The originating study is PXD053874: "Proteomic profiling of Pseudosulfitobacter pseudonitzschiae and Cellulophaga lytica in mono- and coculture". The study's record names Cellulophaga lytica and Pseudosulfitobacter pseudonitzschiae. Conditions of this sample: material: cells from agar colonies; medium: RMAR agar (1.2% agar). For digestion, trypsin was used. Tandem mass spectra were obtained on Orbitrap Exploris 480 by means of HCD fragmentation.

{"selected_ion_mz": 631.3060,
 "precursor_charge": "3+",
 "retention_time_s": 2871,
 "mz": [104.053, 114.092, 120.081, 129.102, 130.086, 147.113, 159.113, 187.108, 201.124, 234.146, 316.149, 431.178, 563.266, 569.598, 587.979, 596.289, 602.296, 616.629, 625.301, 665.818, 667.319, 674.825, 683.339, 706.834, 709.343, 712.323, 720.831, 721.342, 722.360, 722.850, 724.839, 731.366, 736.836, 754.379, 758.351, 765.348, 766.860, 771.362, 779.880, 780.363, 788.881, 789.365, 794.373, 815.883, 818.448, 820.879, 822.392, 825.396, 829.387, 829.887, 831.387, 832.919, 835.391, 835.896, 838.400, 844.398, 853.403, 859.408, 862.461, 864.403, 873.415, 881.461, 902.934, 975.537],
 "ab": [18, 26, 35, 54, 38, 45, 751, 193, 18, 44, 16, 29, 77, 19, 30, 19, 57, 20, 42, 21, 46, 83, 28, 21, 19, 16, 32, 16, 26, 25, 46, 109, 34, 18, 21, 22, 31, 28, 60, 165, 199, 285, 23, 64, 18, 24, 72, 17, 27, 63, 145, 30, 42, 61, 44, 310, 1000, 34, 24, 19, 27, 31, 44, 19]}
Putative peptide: no reliable match